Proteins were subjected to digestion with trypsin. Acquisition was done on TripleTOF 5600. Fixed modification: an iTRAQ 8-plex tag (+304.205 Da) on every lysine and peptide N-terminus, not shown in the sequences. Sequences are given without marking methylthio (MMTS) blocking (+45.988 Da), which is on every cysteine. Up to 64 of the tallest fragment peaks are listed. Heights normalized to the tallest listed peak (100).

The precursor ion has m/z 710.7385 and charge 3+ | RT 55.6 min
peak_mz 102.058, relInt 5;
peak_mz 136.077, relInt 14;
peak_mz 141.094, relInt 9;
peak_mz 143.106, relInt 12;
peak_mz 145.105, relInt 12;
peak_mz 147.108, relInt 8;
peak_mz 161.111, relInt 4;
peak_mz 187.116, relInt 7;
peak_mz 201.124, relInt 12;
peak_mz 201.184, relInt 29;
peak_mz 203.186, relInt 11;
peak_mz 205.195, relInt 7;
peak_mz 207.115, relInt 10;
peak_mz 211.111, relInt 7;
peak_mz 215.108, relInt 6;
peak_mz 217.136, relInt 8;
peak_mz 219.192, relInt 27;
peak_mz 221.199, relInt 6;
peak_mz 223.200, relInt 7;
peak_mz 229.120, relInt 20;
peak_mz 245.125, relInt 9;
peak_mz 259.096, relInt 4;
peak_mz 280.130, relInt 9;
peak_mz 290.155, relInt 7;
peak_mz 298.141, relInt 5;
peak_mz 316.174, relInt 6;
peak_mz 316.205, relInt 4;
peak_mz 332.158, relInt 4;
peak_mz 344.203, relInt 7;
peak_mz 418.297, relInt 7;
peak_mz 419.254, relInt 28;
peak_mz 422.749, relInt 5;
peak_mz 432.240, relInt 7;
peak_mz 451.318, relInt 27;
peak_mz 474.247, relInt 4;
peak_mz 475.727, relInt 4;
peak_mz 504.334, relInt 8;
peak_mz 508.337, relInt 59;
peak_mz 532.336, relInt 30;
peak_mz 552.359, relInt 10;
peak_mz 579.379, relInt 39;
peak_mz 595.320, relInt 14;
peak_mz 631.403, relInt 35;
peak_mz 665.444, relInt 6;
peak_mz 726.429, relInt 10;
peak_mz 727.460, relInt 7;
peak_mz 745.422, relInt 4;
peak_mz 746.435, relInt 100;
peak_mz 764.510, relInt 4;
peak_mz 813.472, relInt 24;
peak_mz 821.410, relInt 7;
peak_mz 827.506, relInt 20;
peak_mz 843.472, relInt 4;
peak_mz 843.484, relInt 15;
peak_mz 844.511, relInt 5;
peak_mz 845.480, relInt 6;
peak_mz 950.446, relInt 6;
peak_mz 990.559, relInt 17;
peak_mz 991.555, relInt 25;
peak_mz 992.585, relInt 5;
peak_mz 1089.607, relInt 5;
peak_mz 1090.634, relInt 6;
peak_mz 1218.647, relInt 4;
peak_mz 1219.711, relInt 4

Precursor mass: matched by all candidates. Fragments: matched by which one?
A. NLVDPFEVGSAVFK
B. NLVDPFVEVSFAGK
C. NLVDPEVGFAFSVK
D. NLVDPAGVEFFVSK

Best fit: B

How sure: very high, 99%
Labelled peaks:
| m/z | ion |
|---|---|
| 419.25 | b1 |
| 451.32 | y1 |
| 508.34 | y2 |
| 532.34 | b2 |
| 579.38 | y3 |
| 631.40 | b3 |
| 746.44 | b4 |
| 813.47 | y5 |
| 843.48 | b5 |
| 990.56 | b6 |
| 1089.61 | b7 |
| 1218.65 | b8 |